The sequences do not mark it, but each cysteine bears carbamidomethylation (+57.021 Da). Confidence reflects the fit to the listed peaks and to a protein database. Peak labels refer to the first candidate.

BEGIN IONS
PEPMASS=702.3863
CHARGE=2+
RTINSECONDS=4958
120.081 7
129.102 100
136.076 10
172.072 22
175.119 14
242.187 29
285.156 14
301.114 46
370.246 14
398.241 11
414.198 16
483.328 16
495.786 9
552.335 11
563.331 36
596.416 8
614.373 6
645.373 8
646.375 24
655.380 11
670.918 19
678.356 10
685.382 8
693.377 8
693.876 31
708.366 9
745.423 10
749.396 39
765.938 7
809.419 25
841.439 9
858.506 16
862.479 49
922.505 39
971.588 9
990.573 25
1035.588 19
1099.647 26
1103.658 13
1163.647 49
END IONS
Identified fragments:
- 120.081: immonium F
- 172.072: b2
- 175.119: y1
- 301.114: b3
- 414.198: b4
- 495.786: y9^2+
- 552.335: y10^2+
- 563.331: y5
- 655.380: b6
- 678.356: y6
- 693.377: parent-18^2+
- 693.876: parent-17^2+
- 749.396: y7
- 841.439: b8
- 862.479: y8
- 990.573: y9
- 1103.658: y10
Leading candidate: NGELKLADFGLAR
Match confidence: almost certain
Elemental formula: C62H102N18O19 | Precursor mass error: +0.8 ppm | Share of listed intensity explained: 43% | Bonds covered: 8 of 12 | Source protein: Cyclin-dependent kinase 5 (CDK5, Q00535) | Location: 137-149 | Species: Homo sapiens | Residues the ladder does not order: N1-G2, F9-A12
Likely co-fragmented peptide: LKGAILTTM[+15.9949]LATR, 2+, precursor 702.92. Ions: b2 242.187, b4 370.246, b5 483.328, b6 596.416, y6 708.366, y7 809.419, y8 922.505, y9 1035.588, y11 1163.647

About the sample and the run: Sample organism: Homo sapiens. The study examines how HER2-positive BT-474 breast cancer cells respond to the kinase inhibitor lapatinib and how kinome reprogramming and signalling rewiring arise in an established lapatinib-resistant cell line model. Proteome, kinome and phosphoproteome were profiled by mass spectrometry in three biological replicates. The sample: material: cultured breast cancer cells. The proteins had been digested by trypsin. Fragmentation | HCD.